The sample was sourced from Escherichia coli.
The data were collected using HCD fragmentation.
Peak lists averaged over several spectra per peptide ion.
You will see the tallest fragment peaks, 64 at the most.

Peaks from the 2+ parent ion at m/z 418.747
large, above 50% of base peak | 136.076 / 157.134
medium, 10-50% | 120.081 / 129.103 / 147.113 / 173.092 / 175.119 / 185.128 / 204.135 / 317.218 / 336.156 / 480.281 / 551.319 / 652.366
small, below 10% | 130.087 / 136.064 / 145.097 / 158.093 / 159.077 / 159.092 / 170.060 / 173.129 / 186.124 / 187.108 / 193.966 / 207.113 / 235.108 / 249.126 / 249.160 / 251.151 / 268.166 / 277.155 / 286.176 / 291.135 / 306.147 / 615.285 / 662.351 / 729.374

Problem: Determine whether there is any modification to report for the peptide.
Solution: No reportable modification.

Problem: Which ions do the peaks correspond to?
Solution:
  147.113 y1
  204.135 y2
  317.218 y3
  480.281 y4
  551.319 y5
  652.366 y6
  185.128 b2
  286.176 b3
  129.103 y1-H2O
  130.087 y1-NH3
  186.124 y2-H2O
  187.108 y2-NH3
  268.166 b3-H2O
  157.134 a2
  145.097 int TA-CO
  173.092 int TA
  207.113 int AY-CO
  235.108 int AY
  249.160 int YL-CO
  277.155 int YL
  336.156 int TAY
  136.076 Y immonium

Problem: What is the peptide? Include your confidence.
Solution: AITAYLGK (0.99)

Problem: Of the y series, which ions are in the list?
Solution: y1, y2, y3, y4, y5 and y6.

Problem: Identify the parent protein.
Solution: Mannitol-1-phosphate 5-dehydrogenase (mtlD, P09424), residues 221 to 228.

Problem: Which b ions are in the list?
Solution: b2 and b3.